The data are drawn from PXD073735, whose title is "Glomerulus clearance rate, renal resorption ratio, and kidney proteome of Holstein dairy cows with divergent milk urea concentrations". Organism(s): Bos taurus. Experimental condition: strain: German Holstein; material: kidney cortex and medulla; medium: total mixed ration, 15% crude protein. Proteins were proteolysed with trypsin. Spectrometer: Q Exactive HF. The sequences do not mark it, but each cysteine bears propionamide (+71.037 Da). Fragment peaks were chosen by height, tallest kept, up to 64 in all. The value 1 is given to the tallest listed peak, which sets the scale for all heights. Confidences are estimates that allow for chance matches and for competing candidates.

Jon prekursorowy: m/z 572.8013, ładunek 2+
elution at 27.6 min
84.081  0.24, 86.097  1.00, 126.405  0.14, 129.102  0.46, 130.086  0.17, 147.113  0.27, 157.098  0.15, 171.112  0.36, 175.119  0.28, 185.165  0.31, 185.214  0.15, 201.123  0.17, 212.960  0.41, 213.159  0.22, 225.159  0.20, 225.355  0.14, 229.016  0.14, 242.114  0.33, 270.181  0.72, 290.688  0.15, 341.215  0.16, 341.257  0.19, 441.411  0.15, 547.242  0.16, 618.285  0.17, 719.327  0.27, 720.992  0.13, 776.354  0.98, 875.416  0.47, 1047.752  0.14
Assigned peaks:
L/I immonium	86.097
int. GV-CO	129.102
int. GV	157.098
b2	171.112
y1	175.119
b3	270.181
y4	547.242
y5	618.285
y6	719.327
y7	776.354
y8	875.416
ID: IGVVGTAEENR
Est. probability: 0.99
Mods: none
Neutral mass: 1143.588 Da